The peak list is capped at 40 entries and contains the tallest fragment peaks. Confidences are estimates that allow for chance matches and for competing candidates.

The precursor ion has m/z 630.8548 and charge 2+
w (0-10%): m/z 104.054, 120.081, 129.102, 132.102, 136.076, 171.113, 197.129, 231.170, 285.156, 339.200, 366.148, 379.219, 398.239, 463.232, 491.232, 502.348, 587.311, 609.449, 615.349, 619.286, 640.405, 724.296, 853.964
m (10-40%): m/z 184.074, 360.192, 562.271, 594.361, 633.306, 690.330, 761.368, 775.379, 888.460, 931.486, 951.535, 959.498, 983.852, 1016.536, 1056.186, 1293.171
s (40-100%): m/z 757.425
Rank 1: IGVGAPVYMAAVL, probability 0.99
Chemical formula: C59H97N13O15S
Theoretical neutral mass: 1259.6948 Da
Intensity explained: 55%
From protein: Core histone macro-H2A.1 (Macroh2a1, Q9QZQ8)
Taxon: Mus musculus
Neutral mass: 1259.695 Da
Order not shown by the fragments: I1-G2, V3-A5, P6-V7
Ion assignments: 104.054 is Imm-M | 132.102 is y1 | 136.076 is Imm-Y | 171.113 is b2 | 231.170 is y2 | 285.156 is int. GVGA | 360.192 is int. PVY | 366.148 is int. YMA | 398.239 is b5 | 491.232 is int. PVYM | 562.271 is int. PVYMA | 594.361 is b7 | 633.306 is int. PVYMAA | 757.425 is b8 | 888.460 is b9 | 959.498 is b10

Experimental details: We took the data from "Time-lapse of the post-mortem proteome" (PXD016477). The sample originates from Mus musculus. Sample conditions: strain: CBB6F1; material: mandible (dentary); genotype: wild type; treatment: post-mortem at 21 °C; time: 24 h post-mortem. The proteins were cleaved with trypsin. The instrument in this experiment was Q Exactive.